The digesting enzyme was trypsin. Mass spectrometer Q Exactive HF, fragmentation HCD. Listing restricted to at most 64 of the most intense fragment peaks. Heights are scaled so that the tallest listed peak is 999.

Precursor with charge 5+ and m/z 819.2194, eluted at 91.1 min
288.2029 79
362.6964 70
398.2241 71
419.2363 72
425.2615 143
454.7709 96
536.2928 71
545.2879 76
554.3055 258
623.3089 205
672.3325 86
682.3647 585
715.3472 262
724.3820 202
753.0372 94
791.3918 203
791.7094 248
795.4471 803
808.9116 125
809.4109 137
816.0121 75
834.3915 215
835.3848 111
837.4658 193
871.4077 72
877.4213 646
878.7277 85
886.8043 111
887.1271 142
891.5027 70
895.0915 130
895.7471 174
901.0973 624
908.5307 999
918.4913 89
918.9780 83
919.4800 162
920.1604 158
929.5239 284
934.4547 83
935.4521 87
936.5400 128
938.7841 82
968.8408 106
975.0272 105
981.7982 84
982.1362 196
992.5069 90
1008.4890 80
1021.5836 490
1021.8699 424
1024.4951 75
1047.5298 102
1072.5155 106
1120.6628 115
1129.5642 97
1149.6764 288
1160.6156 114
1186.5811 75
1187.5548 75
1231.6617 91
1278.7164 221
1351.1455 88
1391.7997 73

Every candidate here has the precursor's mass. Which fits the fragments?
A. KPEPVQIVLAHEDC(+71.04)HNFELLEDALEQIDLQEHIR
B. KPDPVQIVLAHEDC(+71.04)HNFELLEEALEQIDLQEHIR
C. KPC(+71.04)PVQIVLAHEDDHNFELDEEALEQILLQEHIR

C; KPC(+71.04)PVQIVLAHEDDHNFELDEEALEQILLQEHIR. Matched b and y ions: 6 for A, 16 for B and 34 for C.

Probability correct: 0.99
What each peak is: 288.2029 y2, 425.2615 y3, 554.3055 y4, 682.3647 y5, 795.4471 y6, 398.2241 y6²⁺, 908.5307 y7, 454.7709 y7²⁺, 1149.6764 y9, 1278.7164 y10, 1391.7997 y11, 918.4913 y15²⁺, 975.0272 y16²⁺, 724.3820 b6, 362.6964 b6²⁺, 837.4658 b7, 419.2363 b7²⁺, 936.5400 b8, 1120.6628 b10, 808.9116 b14²⁺, 934.4547 b16²⁺, 623.3089 b16³⁺, 672.3325 b17³⁺, 1072.5155 b18²⁺, 715.3472 b18³⁺, 753.0372 b19³⁺, 1186.5811 b20²⁺, 791.3918 b20³⁺, 834.3915 b21³⁺, 1351.1455 b23²⁺, 901.0973 b23³⁺, 938.7841 b24³⁺, 981.7982 b25³⁺, 1024.4951 b26³⁺, 536.2928 y4-H2O, 891.5027 y7-NH3, 809.4109 b14²⁺ iso1, 982.1362 b25³⁺ iso1